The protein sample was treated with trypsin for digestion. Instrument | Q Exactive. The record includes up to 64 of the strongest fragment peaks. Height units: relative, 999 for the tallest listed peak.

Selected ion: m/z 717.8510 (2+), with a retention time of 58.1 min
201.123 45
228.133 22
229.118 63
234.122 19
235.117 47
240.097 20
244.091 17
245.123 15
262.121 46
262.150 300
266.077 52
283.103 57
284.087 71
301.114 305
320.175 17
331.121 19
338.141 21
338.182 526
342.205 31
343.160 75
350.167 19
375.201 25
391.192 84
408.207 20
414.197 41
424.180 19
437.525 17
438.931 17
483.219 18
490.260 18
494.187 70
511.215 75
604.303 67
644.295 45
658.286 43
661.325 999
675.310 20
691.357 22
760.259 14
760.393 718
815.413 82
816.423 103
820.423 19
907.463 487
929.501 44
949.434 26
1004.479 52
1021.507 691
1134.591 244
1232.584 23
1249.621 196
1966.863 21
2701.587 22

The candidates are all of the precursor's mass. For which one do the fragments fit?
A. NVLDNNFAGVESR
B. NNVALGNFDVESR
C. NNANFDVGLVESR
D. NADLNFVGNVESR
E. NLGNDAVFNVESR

Chosen: D (NADLNFVGNVESR).

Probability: 0.99
Marked peaks: 262.150 = y2; 391.192 = y3; 490.260 = y4; 604.303 = y5; 661.325 = y6; 760.393 = y7; 907.463 = y8; 1021.507 = y9; 1134.591 = y10; 1249.621 = y11; 301.114 = b3; 414.197 = b4; 675.310 = b6; 245.123 = y2-NH3; 644.295 = y6-NH3; 1004.479 = y9-NH3; 1232.584 = y11-NH3; 283.103 = b3-H2O; 284.087 = b3-NH3; 511.215 = b5-NH3; 658.286 = b6-NH3; 201.123 = internal DL-CO; 228.133 = internal LN; 229.118 = internal DL; 343.160 = internal DLN; 375.201 = internal LNF